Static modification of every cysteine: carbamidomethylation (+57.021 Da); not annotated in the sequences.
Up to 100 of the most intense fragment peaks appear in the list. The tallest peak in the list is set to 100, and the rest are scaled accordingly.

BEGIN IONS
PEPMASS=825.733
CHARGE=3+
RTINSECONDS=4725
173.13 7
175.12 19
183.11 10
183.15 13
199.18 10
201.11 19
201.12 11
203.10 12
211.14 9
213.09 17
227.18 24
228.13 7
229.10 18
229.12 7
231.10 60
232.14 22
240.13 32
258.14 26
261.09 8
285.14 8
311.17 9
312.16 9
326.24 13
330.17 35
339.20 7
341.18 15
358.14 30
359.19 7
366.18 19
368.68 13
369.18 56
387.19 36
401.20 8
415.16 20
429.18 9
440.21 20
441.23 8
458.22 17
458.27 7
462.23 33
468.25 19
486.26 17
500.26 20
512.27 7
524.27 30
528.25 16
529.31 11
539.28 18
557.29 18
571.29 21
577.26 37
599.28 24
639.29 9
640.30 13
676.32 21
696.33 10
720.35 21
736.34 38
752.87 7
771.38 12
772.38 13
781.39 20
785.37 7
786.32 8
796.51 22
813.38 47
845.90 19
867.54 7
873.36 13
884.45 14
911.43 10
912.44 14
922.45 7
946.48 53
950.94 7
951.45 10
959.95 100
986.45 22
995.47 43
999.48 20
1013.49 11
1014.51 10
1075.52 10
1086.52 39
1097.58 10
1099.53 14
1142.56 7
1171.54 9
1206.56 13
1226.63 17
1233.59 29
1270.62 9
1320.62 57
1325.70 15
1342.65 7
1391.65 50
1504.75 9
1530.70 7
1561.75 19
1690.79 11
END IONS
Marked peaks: 175.12 y1 +R, 232.14 y2 +G, 462.23 y4 +TE, 577.26 y5 +D, 676.32 y6 +V, 813.38 y7 +H, 912.44 y8 +V, 999.48 y9 +S, 1086.52 y10 +S, 1233.59 y11 +F, 1320.62 y12 +S, 1391.65 y13 +A, 696.33 y13^2, 1504.75 y14 +L, 752.87 y14^2, 1561.75 y15 +G, 781.39 y15^2, 1690.79 y16 +E, 845.90 y16^2, 911.43 y17^2 +M, 959.95 y18^2 +P, 995.47 y19^2 +A, 258.14 b3 +GVT, 387.19 b4 +E, 486.26 b5 +V, 557.29 b6 +A, 772.38 y15-H2O^2, 950.94 y18-H2O^2, 240.13 b3-H2O, 369.18 b4-H2O, 468.25 b5-H2O, 539.28 b6-H2O, 359.19 a4, 173.13 int VT-CO, 183.11 int VT-H2O, 201.11 int PM-CO, 201.12 int VT, 203.10 int TE-CO, 213.09 int TE-H2O, 229.10 int PM, 229.12 int EV, 231.10 int TE, 261.09 int ME, 312.16 int VTE-H2O, 330.17 int VTE, 358.14 int PME, 401.20 int TEVA, 415.16 int PMEG, 429.18 int APME, 528.25 int PMEGL, 599.28 int PMEGLA, 951.45 y18-H2O^2 iso1
First choice: GVTEVAPMEGLASFSSVHVDTEGR
Probability correct: 0.99
Cleavages seen: 20 of 23
Protein: Bacterial Ig-like domain (Group 1)/fibronectin type III domain protein (MXAN_5837, Q1D049)
Protein's organism: Myxococcus xanthus
Neutral mass: 2474.177 Da
Order not shown by the fragments: G1-T3, T21-E22

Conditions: Material from Myxococcus xanthus DK 1622 was analysed. Sample details: strain: DK1622 derivative. The enzyme used for digestion was trypsin. Measured on Q Exactive.